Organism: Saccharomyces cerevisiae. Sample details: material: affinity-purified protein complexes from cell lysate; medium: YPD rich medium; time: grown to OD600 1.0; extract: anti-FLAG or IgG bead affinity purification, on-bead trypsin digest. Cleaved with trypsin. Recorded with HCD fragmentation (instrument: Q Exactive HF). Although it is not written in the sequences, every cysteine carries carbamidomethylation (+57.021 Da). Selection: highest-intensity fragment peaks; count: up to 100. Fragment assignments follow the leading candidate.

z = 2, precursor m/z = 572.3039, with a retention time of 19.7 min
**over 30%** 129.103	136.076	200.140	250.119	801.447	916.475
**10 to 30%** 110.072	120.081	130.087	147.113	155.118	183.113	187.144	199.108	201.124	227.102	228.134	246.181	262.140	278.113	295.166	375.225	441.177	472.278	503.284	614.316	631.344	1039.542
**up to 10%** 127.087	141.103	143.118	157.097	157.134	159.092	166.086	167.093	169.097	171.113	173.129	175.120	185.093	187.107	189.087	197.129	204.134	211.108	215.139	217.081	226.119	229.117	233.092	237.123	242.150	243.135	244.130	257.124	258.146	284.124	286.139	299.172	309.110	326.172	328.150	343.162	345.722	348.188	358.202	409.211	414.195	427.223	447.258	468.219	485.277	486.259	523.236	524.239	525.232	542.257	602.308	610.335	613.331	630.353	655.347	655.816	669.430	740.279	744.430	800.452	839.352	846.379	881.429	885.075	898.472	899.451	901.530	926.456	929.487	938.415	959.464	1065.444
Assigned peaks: 147.113 [y1 +K], 262.140 [y2 +D], 375.225 [y3 +L], 503.284 [y4 +Q], 631.344 [y5 +Q], 744.430 [y6 +L], 801.447 [y7 +G], 916.475 [y8 +D], 228.134 [b2 +NL], 343.162 [b3 +D], 129.103 [y1-18], 130.087 [y1-17], 244.130 [y2-18], 358.202 [y3-17], 485.277 [y4-18], 486.259 [y4-17], 613.331 [y5-18], 614.316 [y5-17], 898.472 [y8-18], 899.451 [y8-17], 211.108 [b2-17], 200.140 [a2], 286.139 [internal-LDG], 299.172 [internal-GLQ]
Likeliest peptide: NLDGLQQLDK - 0.99
Mods: none | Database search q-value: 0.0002 | Protein's organism: Saccharomyces cerevisiae | Measured neutral mass: 1142.593 Da | Cleavage: one end was not made by the enzyme | Residues whose order the peaks leave open: N1-L2